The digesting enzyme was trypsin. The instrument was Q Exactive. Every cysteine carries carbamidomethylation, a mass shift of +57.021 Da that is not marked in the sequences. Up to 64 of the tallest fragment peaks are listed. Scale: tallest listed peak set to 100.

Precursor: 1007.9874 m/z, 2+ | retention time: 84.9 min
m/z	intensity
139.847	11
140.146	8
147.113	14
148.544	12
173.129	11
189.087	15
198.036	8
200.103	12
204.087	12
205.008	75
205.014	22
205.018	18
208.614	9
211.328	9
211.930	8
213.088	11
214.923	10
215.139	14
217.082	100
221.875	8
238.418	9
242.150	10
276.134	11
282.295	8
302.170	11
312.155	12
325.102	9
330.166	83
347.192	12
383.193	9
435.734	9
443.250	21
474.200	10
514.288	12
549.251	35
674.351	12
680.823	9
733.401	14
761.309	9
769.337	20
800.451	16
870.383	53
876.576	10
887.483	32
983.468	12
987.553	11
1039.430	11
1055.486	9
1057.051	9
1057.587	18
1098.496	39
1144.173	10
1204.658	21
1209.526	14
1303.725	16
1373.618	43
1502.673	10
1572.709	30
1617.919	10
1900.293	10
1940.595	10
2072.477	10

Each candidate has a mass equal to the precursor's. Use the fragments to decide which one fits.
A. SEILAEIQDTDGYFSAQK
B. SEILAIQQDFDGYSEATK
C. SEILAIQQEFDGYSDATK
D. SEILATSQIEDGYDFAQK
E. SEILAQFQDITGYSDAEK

Pick E, SEILAQFQDITGYSDAEK.

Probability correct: 99%
Annotation: 217.08 = b2, 330.17 = b3, 870.38 = y8, 1373.62 = y12, 1098.50 = y10, 549.25 = y5, 1572.71 = y14, 443.25 = b4, 769.34 = y7, 189.09 = a2, 1209.53 = y11-NH3, 215.14 = internal IT, 147.11 = y1, 514.29 = b5, 200.10 = internal AQ, 347.19 = y3, 312.16 = b3-H2O, 983.47 = y9, 276.13 = internal QF, 302.17 = a3